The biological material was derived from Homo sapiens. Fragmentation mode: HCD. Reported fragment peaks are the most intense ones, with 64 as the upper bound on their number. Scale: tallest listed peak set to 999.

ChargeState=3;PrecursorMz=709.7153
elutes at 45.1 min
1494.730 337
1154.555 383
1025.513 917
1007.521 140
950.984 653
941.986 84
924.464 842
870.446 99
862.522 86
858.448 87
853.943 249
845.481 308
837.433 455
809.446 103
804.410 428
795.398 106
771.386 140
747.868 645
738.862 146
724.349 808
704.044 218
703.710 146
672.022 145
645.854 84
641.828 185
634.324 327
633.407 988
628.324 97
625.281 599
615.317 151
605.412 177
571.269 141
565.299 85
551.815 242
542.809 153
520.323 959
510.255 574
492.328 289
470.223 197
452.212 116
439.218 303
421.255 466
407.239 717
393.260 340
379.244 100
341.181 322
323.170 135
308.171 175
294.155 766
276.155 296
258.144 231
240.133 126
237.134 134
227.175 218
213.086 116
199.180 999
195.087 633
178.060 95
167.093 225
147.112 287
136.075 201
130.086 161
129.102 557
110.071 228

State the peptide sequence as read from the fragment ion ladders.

The precursor at m/z 709.7153, charge 3+, has a neutral mass of 2126.124 Da.

In the y series, reading runs from the C-terminus and begins at water plus a proton (19.018):
y1 147.112: +128.094 = K
y2 276.155: +129.043 = E
y3 439.218: +163.063 = Y
y4 510.255: +71.037 = A
y5 625.281: +115.026 = D
y6 724.349: +99.068 = V
y7 837.433: +113.084 = L/I
y8 924.464: +87.031 = S
y9 1025.513: +101.049 = T
y10 1154.555: +129.042 = E
y? 1494.730: +340.175 = residues left unassigned
Last y ion to whole peptide (MH+): 632.40 = residues left unassigned

Start at 1.007 (a proton) and follow the b series from the N-terminus:
b2 227.175: +226.168 = possibly L/I + L/I
b4 421.255: +194.080 = a gap (could be G + H, in either order)
b5 520.323: +99.068 = V
b6 633.407: +113.084 = L/I
b8 845.481: +212.074 = a gap (could be D + P, in either order)

Given the precursor mass, the b ion at 845.481 and the y ion at 1154.555 break bonds that are 128.10 apart: K

Combined: [226.168 Da][194.080 Da]VL[212.074 Da]KETSLVDAYEK. These steps give only the mass of each gap. Mass does not tell L from I, so L stands for either.

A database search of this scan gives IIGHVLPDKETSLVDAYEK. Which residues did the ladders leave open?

II accounts for the 226.168 gap (calc. 226.168).
GH accounts for the 194.080 gap (calc. 194.080).
PD accounts for the 212.074 gap (calc. 212.080).
Total: 2126.126 Da calculated, 2126.124 Da from the precursor.

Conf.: 99%
Matched peaks: 199.180 = a2, 633.407 = b6, 520.323 = b5, 1025.513 = y9, 924.464 = y8, 724.349 = y6, 294.155 = int(GHV), 407.239 = int(IGHV), 950.984 = y17(2+), 747.868 = y13(2+), 195.087 = int(GH), 625.281 = y5, 510.255 = y4, 129.102 = y1-H2O, 421.255 = b4, 837.433 = y7, 804.410 = y14(2+), 1154.555 = y10, 393.260 = a4, 1494.730 = y13, 634.324 = y17(3+), 341.181 = int(PDK), 845.481 = b8, 439.218 = y3, 276.155 = y2, 492.328 = a5, 147.112 = y1, 853.943 = y15(2+), 551.815 = b10(2+), 258.144 = y2-H2O, 110.071 = Imm-H, 167.093 = int(GH-CO), 704.044 = precursor-NH3(3+), 227.175 = b2, 136.075 = Imm-Y, 470.223 = int(PDKE), 641.828 = y11(2+), 605.412 = a6, 308.171 = int(IGH), 130.086 = y1-NH3, 542.809 = b10-H2O(2+), 615.317 = y16(3+), 703.710 = precursor-H2O(3+), 738.862 = y13-H2O(2+), 672.022 = y18(3+), 571.269 = int(PDKET), 1007.521 = y18(2+), 237.134 = int(HV), 213.086 = int(PD), 795.398 = y14-H2O(2+), 809.446 = b15(2+), 645.854 = b12(2+), 941.986 = y17-H2O(2+)